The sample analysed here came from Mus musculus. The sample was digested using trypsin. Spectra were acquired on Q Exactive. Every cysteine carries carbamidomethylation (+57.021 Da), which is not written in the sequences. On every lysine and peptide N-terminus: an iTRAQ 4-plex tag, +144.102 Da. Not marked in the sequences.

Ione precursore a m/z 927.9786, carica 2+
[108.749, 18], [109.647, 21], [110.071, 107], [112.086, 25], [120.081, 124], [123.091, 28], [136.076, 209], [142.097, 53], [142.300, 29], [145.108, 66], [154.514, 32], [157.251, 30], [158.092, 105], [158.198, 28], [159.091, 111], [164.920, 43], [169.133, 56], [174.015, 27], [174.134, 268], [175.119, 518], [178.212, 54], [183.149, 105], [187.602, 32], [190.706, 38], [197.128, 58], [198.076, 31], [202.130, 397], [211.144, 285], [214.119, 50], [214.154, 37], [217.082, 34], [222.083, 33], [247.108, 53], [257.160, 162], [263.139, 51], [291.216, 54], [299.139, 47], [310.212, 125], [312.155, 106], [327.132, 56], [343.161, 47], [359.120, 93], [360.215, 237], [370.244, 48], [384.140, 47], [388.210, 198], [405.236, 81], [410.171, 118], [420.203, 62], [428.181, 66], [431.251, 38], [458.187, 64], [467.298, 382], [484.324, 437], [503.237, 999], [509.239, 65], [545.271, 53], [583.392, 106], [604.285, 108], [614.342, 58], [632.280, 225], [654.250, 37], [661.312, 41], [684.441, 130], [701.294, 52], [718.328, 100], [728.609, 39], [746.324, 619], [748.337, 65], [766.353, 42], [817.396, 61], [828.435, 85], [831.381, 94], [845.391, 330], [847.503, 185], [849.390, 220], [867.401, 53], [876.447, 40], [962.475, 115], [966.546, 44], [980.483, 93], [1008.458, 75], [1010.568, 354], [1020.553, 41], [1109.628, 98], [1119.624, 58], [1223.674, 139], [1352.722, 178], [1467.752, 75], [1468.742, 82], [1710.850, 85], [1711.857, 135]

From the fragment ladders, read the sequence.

Precursor (2+) at m/z 927.9786: neutral mass 1853.943 Da.

y-ion series, C-terminus onward, starting at 19.018 (water plus a proton):
y1 175.119: +156.101 = R
y ion 484.324: +309.205 = an open gap
y ion 583.392: +99.068 = V
y ion 684.441: +101.049 = T
y ion 847.503: +163.062 = Y
y ion 1010.568: +163.065 = Y
y ion 1109.628: +99.060 = V
y ion 1223.674: +114.046 = N
y ion 1352.722: +129.048 = E
y ion 1467.752: +115.030 = D
Whole peptide (MH+) minus the last y ion: 387.20 = a gap, perhaps D + Q, or E + N, or G + W, after taking off the terminal +144.10

b-ion ladder, read starting at the N-terminus, from a single proton (1.007):
b1 202.130: +201.123 = G with the terminal +144.10
b2 388.210: +186.080 = W
b3 503.237: +115.027 = D
b4 632.280: +129.043 = E
b5 746.324: +114.044 = N
b6 845.391: +99.067 = V
b7 1008.458: +163.067 = Y

From these steps alone: GWDENVYYTV[gap 309.205]R.

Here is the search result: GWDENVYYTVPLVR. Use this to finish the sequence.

Gap 309.205 -> PLV (309.205)
Its calculated mass is 1853.943 Da, and the precursor gives 1853.943.

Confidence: high
Assignments: y1 at 175.119, y4 at 484.324, y5 at 583.392, y6 at 684.441, y7 at 847.503, y8 at 1010.568, y9 at 1109.628, y10 at 1223.674, y11 at 1352.722, y12 at 1467.752, b1 at 202.130, b2 at 388.210, b3 at 503.237, b4 at 632.280, b5 at 746.324, b6 at 845.391, b7 at 1008.458, y1-NH3 at 158.092, y2-NH3 at 257.160, y3-NH3 at 370.244, y4-NH3 at 467.298, a1 at 174.134, a2 at 360.215, a4 at 604.285, a5 at 718.328, a6 at 817.396, VP-CO internal at 169.133, PL-CO internal at 183.149, VP internal at 197.128, PL internal at 211.144, NV internal at 214.119, VY internal at 263.139, YY-CO internal at 299.139, VPL internal at 310.212, YY internal at 327.132, ENV internal at 343.161, DEN internal at 359.120, YYT-H2O internal at 410.171, YYT internal at 428.181, DENV internal at 458.187, imm(R-NH3) at 112.086, imm(Y) at 136.076, imm(W) at 159.091, tag ion at 145.108